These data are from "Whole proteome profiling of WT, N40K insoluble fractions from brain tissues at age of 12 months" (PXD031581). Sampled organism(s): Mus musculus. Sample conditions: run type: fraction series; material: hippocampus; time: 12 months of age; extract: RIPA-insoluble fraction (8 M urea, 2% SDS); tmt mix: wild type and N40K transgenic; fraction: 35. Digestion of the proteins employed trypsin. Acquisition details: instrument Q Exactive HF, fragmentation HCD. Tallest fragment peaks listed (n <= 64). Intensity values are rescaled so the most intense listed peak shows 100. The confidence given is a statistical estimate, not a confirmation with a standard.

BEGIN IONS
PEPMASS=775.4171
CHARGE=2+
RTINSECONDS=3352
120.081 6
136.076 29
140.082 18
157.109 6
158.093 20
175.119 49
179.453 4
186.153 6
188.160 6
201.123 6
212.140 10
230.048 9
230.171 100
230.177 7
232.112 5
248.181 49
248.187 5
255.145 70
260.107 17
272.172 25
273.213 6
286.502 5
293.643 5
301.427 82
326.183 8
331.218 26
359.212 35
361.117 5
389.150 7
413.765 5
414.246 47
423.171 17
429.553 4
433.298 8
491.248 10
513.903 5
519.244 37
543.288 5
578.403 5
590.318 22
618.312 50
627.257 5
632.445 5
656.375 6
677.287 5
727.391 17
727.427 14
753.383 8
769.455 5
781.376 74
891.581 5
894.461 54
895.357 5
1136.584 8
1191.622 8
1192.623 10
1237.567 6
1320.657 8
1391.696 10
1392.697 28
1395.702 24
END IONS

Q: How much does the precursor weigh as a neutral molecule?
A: The expression (m/z − 1.00728) × 2 evaluates to 1548.820 Da.

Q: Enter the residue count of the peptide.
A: 11 amino acid residues.

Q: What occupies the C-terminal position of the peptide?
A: It is arginine (R).

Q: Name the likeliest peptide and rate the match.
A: [+229.1629]-EC[+57.0215]VYIIEAAPR 0.99

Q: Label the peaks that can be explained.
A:
mz,ion
136.076,immonium Y
157.109,y1-H2O
158.093,y1-NH3
175.119,y1
230.171,intact tag
232.112,C[+57.0215]V-CO internal
255.145,y2-NH3
260.107,C[+57.0215]V internal
272.172,y2
326.183,y3-NH3
331.218,a1
359.212,b1
414.246,y4
423.171,C[+57.0215]VY internal
491.248,a2
519.244,b2
543.288,y5
590.318,a3
618.312,b3
656.375,y6
753.383,a4
769.455,y7
781.376,b4
894.461,b5
1136.584,b7
1191.622,y10
1192.623,y10 isotope

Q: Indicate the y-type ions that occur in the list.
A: y1, y2, y4, y5, y6, y7 and y10.

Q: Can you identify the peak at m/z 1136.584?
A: That's b7 at m/z 1136.584, in other words the first 7 residues (ECVYIIE), charge 1+.

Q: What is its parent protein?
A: Neuropilin and tolloid-like protein 1 (Neto1, Q8R4I7), residues 67 to 77.